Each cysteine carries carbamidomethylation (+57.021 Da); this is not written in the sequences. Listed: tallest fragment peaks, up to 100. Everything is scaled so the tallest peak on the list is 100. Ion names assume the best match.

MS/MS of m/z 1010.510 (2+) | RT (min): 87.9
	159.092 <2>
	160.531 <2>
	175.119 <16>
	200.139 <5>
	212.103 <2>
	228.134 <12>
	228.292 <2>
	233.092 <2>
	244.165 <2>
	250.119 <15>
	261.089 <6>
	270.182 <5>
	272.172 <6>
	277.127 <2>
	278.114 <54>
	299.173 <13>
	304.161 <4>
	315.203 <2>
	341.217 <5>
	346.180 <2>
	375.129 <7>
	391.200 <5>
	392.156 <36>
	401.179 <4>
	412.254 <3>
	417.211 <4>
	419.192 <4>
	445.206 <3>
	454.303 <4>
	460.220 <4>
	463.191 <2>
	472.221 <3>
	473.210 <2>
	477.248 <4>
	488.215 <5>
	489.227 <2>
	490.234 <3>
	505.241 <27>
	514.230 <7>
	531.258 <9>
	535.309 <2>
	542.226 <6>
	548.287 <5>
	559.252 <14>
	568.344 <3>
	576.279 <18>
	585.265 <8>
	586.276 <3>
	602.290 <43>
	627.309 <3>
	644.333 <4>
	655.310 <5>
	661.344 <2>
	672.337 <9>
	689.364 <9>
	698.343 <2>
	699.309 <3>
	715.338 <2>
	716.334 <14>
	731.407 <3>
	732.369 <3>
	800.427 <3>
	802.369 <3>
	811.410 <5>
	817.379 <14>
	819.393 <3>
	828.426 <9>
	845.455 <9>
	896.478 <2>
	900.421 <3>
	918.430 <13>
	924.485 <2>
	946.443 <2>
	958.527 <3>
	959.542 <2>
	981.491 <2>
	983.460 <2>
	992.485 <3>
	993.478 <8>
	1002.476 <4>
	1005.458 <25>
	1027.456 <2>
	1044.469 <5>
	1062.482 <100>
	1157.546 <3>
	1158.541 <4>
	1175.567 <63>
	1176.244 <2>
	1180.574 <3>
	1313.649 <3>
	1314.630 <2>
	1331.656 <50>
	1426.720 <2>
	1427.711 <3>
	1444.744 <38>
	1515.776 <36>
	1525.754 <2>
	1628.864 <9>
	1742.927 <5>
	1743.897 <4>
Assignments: 175.12 y1; 200.14 internal-NL-CO; 212.10 internal-NP; 228.13 internal-NL; 250.12 a2; 261.09 b2-NH3; 270.18 internal-LK(fo); 278.11 b2; 299.17 internal-NLA; 304.16 y2; 341.22 internal-ALK(fo); 375.13 b3-NH3; 391.20 internal-YNL; 392.16 b3; 401.18 y3-NH3; 412.25 internal-NLAL; 454.30 internal-LALK(fo); 477.25 a4; 488.22 b4-NH3; 505.24 b4; 548.29 a5; 559.25 b5-NH3; 576.28 b5; 585.27 y5-NH3; 602.29 y5; 644.33 b12-NH3 2+; 672.34 b6-NH3; 689.36 b6; 699.31 y6-NH3; 716.33 y6; 817.38 y7; 828.43 b7-NH3; 845.46 b7; 900.42 y8-H2O; 918.43 y8; 1005.46 y9; 1044.47 y10-H2O; 1062.48 y10; 1157.55 y11-H2O; 1158.54 y11-NH3; 1175.57 y11; 1313.65 y12-H2O; 1314.63 y12-NH3; 1331.66 y12; 1426.72 y13-H2O; 1427.71 y13-NH3; 1444.74 y13; 1515.78 b14; 1628.86 y15
Call: NYNLALK(fo)LGSTTNPSNER
Assignment confidence: 90%
PTMs: formylation on K7
Chemical formula: C85H138N26O31
Intensity explained: 82%
Cleavages seen: 15 of 17
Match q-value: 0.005
Precursor neutral mass: 2019.005 Da

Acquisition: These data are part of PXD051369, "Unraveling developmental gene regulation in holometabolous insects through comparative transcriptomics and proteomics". The sample material stems from Bombyx mori. Sample details: material: whole animal; time: egg, freshly laid (white); stage: egg. The proteins underwent trypsin digestion. The peptide ions were fragmented by HCD; the mass spectrometer was Orbitrap Exploris 480.